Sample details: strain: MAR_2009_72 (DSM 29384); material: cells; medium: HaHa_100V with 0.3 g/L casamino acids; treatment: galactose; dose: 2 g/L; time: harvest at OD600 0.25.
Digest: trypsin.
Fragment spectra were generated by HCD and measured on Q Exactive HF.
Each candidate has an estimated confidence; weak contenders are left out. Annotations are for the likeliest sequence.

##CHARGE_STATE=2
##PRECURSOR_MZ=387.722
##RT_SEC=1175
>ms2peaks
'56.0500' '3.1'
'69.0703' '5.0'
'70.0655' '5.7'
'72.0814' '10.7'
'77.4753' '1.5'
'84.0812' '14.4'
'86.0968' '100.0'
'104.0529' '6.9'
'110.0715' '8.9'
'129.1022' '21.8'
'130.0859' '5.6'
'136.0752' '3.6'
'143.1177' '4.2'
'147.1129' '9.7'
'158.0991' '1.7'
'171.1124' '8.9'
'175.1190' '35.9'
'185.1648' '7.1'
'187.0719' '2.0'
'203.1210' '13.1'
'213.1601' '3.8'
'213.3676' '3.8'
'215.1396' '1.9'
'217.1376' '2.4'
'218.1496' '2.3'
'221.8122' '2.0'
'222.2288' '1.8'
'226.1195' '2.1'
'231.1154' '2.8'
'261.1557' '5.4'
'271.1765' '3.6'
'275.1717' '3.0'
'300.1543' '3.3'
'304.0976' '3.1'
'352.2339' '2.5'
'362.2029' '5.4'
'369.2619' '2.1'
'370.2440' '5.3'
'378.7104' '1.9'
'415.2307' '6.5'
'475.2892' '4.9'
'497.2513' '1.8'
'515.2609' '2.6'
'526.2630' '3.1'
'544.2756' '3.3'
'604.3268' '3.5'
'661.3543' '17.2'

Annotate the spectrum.
y1 +K at 147.1129, y2 +N at 261.1557, y3 +T at 362.2029, y4 +L at 475.2892, y5 +E at 604.3268, y6 +G at 661.3543, b2 +IG at 171.1124, b3 +E at 300.1543, y1-H2O at 129.1022, y1-NH3 at 130.0859, a2 at 143.1177, parent-H2O^2 at 378.7104, internal GE at 187.0719, internal LT at 215.1396, imm K-NH3 at 84.0812, imm L/I at 86.0968

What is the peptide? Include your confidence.
IGELTNK (prob. 99%)

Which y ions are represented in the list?
y1, y2, y3, y4, y5 and y6.

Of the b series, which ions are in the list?
b2 and b3.